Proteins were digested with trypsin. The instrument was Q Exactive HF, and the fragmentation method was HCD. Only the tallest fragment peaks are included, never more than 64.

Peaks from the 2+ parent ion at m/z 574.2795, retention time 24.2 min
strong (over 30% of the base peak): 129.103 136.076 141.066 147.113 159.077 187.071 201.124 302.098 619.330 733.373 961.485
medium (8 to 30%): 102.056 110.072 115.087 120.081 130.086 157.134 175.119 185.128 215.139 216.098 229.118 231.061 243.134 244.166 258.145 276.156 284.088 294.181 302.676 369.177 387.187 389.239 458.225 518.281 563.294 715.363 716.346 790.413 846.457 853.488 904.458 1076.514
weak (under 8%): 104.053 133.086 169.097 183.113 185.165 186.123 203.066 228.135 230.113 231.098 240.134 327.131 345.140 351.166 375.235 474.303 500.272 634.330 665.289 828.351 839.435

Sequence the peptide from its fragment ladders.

A precursor at m/z 574.2795 with charge 2+ means a neutral mass of 1146.544 Da.

Here is the y series, read from the C-terminus and starting from water plus a proton (19.018):
y1 147.113: +128.095 = K
y2 276.156: +129.043 = E
y3 389.239: +113.083 = L/I
y4 518.281: +129.042 = E
y5 619.330: +101.049 = T
y6 733.373: +114.043 = N
y7 846.457: +113.084 = L/I
y8 961.485: +115.028 = D
y9 1076.514: +115.029 = D
End of the y ladder to MH+: 71.04 = A

Start at 1.007 (a proton) and follow the b series from the N-terminus:
b(n) 187.071: +186.064 = a gap that could be W, or A + D, or E + G
b(n) 302.098: +115.027 = D

The peptide in the match is ADDLNTELEK, at 1146.540 Da by calculation. These steps cannot tell L from I.

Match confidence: near certain
Peak annotations:
imm E: 102.056
y1-H2O: 129.103
y1-NH3: 130.086
y1: 147.113
a2: 159.077
b2: 187.071
int DL-CO: 201.124
int DD-CO: 203.066
int EL-CO: 215.139
int NT: 216.098
int LN: 228.135
int DL: 229.118
int DD: 231.061
int TE: 231.098
int EL: 243.134
y2-H2O: 258.145
y2: 276.156
b3-H2O: 284.088
b3: 302.098
int NTE-H2O: 327.131
int NTE: 345.140
y3: 389.239
int LNTE: 458.225
y4-H2O: 500.272
y4: 518.281
y5: 619.330
y6-H2O: 715.363
y6-NH3: 716.346
y6: 733.373
y7: 846.457
y8: 961.485
y9: 1076.514